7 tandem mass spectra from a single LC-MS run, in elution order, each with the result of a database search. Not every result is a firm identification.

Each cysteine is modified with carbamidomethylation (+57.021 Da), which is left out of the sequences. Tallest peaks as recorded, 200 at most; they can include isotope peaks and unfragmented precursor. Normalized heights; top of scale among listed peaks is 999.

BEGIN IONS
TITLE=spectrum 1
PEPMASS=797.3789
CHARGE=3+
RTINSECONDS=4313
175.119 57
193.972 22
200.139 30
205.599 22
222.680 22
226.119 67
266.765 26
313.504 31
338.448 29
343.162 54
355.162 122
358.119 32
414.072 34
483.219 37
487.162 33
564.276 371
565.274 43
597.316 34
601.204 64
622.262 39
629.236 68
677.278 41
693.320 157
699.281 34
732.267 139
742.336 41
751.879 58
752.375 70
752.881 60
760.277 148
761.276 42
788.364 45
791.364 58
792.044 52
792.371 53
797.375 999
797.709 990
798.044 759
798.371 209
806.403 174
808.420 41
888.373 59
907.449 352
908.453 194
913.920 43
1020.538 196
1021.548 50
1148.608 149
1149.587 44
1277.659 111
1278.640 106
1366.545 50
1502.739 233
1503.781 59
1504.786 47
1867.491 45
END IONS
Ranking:
1) M(+15.99)QQE(-18.01)NMKPQEQLTLEPYER: 0.80
What each peak is: [(175.119, "y1"), (226.119, "PQ internal"), (355.162, "PQE internal"), (483.219, "PQEQ internal"), (564.276, "y4"), (629.236, "b5"), (677.278, "b11-NH3(2+)"), (693.320, "y5"), (742.336, "b12(2+)"), (751.879, "y12(2+)"), (752.375, "y12(2+) M+1"), (752.881, "y12(2+) M+2"), (760.277, "b6"), (761.276, "b6 M+1"), (791.364, "precursor-H2O(3+)"), (797.375, "precursor(3+)"), (797.709, "precursor(3+) M+1"), (798.044, "precursor(3+) M+2"), (806.403, "y6"), (888.373, "b7"), (907.449, "y7"), (908.453, "y7 M+1"), (913.920, "b15(2+)"), (1020.538, "y8"), (1021.548, "y8 M+1"), (1148.608, "y9"), (1502.739, "y12")]

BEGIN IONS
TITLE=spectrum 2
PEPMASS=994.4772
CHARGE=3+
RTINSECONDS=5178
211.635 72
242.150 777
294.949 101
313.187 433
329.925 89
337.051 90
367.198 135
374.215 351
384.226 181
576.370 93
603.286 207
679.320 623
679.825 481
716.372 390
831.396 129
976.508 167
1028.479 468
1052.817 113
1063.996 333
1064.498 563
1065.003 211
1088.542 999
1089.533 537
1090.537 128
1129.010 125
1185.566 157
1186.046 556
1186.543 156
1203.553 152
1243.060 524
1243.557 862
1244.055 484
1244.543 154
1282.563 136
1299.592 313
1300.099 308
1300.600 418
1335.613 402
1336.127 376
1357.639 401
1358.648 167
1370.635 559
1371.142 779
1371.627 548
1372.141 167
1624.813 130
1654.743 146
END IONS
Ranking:
1) LQAALDNEAGGRPAMEPGN(+0.98)GSLDLGGDAAGR: 0.90
What each peak is: [(242.150, "b2"), (313.187, "b3"), (367.198, "b4-NH3"), (374.215, "y4"), (384.226, "b4"), (603.286, "y7"), (679.320, "y15(2+)"), (679.825, "y15(2+) M+1"), (716.372, "y8"), (831.396, "y9"), (1028.479, "y22(2+)"), (1063.996, "y23(2+)"), (1064.498, "y23(2+) M+1"), (1065.003, "y23(2+) M+2"), (1088.542, "y12"), (1185.566, "y13-H2O"), (1203.553, "y13"), (1243.060, "y26(2+)"), (1243.557, "y26(2+) M+1"), (1244.055, "y26(2+) M+2"), (1299.592, "y27(2+)"), (1300.099, "y27(2+) M+1"), (1300.600, "y27(2+) M+2"), (1357.639, "y15"), (1358.648, "y15 M+1"), (1370.635, "y29(2+)"), (1371.142, "y29(2+) M+1")]

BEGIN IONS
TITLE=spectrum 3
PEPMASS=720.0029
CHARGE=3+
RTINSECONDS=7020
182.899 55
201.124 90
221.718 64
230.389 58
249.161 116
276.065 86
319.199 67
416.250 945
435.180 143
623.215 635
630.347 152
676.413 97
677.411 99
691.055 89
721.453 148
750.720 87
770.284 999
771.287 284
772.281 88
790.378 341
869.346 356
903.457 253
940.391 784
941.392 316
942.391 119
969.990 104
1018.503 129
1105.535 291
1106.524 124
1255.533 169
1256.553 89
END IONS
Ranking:
1) M(+15.99)SSFGD(-18.01)FVALSDICDVPTAK: 0.35
2) M(+15.99)S(-18.01)SFGDFVALSDICDVPTAK: 0.25
3) M(+15.99)SS(-18.01)FGDFVALSDICDVPTAK: 0.25
Positional isomers that this scan does not fully resolve.
What each peak is, assuming the first: [(201.124, "y2-NH3"), (249.161, "y5-H2O(2+)"), (276.065, "CD internal"), (319.199, "y3"), (416.250, "y4"), (623.215, "b6"), (630.347, "y6"), (770.284, "b7"), (771.287, "b7 M+1"), (790.378, "y7"), (869.346, "b8"), (903.457, "y8"), (940.391, "b9"), (941.392, "b9 M+1"), (942.391, "b9 M+2"), (1105.535, "y10"), (1255.533, "b12")]

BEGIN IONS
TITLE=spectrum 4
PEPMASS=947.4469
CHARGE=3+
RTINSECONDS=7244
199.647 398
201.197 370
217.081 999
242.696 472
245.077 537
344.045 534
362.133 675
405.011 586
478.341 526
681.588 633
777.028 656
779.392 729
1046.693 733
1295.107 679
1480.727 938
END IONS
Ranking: unassigned

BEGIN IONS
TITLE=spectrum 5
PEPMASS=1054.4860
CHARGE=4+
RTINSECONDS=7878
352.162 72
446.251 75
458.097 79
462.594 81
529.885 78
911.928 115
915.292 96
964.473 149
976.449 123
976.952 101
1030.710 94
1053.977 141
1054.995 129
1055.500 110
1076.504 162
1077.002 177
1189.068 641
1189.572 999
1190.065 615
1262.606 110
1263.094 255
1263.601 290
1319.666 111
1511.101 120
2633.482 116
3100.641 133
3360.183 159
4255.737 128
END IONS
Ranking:
1) TCDQNTYLSGLCYLFPQSLEGPMLQNRPAYQECMK picked at isotope +2: 0.55
What each peak is: [(911.928, "y15(2+)"), (976.449, "y16(2+)"), (976.952, "y16(2+) M+1"), (1076.504, "y18(2+)"), (1077.002, "y18(2+) M+1"), (1189.068, "y20(2+)"), (1189.572, "y20(2+) M+1"), (1190.065, "y20(2+) M+2"), (1262.606, "y21(2+)")]

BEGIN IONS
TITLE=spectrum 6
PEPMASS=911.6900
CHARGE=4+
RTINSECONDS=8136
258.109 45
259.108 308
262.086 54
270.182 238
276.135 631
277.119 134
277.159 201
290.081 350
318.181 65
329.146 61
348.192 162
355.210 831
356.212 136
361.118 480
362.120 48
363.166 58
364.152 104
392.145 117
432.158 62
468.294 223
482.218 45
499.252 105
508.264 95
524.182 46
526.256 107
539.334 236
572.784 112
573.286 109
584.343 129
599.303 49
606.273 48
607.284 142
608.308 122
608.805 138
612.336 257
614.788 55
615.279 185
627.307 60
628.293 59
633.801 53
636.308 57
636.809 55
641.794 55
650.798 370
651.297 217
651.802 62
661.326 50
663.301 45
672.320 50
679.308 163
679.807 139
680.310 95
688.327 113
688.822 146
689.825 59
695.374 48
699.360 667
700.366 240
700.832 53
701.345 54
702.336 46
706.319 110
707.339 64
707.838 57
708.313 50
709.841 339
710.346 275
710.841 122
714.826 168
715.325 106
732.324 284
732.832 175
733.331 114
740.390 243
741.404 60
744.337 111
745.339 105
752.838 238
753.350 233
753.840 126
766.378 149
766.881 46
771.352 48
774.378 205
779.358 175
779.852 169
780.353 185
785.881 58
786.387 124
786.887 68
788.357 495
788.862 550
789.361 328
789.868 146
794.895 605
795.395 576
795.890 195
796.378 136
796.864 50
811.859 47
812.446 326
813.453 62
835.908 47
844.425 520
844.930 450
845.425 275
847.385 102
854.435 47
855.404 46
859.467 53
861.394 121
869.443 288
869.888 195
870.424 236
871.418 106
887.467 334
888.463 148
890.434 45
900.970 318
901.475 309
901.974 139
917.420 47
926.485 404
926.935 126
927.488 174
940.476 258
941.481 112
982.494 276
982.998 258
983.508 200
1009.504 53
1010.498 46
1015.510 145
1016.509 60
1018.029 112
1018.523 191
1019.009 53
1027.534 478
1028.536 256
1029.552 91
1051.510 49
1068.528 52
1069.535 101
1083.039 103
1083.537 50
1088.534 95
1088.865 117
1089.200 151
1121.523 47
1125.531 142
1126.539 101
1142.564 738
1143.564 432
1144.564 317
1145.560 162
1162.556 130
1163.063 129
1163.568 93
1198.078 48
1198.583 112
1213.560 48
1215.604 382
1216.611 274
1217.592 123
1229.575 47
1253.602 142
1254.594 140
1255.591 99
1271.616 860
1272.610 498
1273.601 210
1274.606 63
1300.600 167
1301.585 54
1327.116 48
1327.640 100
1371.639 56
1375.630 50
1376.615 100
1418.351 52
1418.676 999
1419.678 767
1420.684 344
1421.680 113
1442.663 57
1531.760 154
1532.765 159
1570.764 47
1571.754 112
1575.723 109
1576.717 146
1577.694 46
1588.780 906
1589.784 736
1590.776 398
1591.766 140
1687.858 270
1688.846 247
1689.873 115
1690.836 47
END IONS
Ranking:
1) QIQEEITGN(+0.98)TEALSGRHERDAFDTLFDHAPDK picked at isotope +2: 0.20
2) QIQEEITGNTEALSGRHERDAFDTLFDHAPDK picked at isotope +3: 0.20
A deamidated peptide is hard to tell from a heavier isotope of the unmodified one.
What each peak is, assuming the first: [(482.218, "b4-NH3"), (499.252, "b4"), (628.293, "b5"), (688.822, "y12(2+)"), (1442.663, "y26-NH3(2+)")]

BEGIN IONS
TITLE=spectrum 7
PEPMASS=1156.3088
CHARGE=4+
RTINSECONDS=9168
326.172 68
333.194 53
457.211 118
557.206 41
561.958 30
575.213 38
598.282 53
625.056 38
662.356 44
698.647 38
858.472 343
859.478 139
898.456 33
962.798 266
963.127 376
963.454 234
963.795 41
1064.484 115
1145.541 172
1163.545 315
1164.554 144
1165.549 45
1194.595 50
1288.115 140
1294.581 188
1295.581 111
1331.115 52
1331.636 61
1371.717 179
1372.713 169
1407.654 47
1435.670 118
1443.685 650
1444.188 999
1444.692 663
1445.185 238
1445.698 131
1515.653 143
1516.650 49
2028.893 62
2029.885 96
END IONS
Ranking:
1) N(+0.98)GDWTFQTLVMLETVPQSGEVYTCQVEHPSLTDPVTVEWK: 0.85
What each peak is: [(333.194, "y2"), (557.206, "b5-H2O"), (575.213, "b5"), (598.282, "PQSGEV internal"), (662.356, "y5"), (858.472, "y7"), (859.478, "y7 M+1"), (962.798, "y25(3+)"), (963.127, "y25(3+) M+1"), (963.454, "y25(3+) M+2"), (963.795, "y25(3+) M+3"), (1064.484, "b9"), (1145.541, "b10-H2O"), (1163.545, "b10"), (1164.554, "b10 M+1"), (1165.549, "b10 M+2"), (1194.595, "y20(2+)"), (1294.581, "b11"), (1295.581, "b11 M+1"), (1331.115, "y23(2+)"), (1371.717, "y12"), (1372.713, "y12 M+1"), (1407.654, "b12"), (1443.685, "y25(2+)"), (1444.188, "y25(2+) M+1"), (1444.692, "y25(2+) M+2"), (1445.185, "y25(2+) M+3")]

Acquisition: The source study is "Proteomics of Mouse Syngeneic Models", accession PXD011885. Sample species: Mus musculus. Lysis in 100 mM sodium carbonate; 20,000 g pellet as membrane fraction solubilised in RIPA; FASP digestion with trypsin/LysC; nano-LC C18 EASY-Spray column on Q Exactive, label-free (LFQ). Recorded for this sample: strain: A20; tumor type: B cell lymphoma; extract: membrane-enriched fraction. Proteolytic enzyme: trypsin. Data were collected with HCD fragmentation on Q Exactive.